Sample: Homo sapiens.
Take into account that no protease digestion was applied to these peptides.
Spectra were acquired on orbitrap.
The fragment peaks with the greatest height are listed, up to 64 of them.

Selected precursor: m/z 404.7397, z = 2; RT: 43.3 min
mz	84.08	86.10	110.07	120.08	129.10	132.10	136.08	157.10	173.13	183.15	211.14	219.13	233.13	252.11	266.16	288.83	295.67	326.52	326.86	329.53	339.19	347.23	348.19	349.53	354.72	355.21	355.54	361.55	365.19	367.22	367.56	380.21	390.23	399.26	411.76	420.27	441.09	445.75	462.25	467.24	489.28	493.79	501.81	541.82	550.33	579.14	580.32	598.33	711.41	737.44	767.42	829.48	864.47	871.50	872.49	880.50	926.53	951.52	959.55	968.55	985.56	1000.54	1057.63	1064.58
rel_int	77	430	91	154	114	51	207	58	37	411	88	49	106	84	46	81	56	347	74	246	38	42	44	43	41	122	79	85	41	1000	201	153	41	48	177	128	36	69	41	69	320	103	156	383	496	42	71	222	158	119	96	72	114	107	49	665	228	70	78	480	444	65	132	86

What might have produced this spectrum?
PLGGHKSL
Match confidence: very strong
Other contenders: nothing close

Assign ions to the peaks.
immonium L/I 86.10; a2 183.15; y6 598.33; y7 711.41; immonium H 110.07; b2 211.14; immonium K-NH3 84.08; y6-H2O 580.32; b6^2 295.67; y1 132.10; y2 219.13; y3 347.23; b5 462.25; b7^2 339.19

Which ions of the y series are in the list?
y1, y2, y3, y6 and y7.

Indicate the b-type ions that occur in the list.
b2, b5, b6 and b7.

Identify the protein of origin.
Formin-1 (FMN1, Q68DA7), residues 463 to 470.

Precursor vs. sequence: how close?
Calculated m/z: 404.7374; error: +5.6 ppm.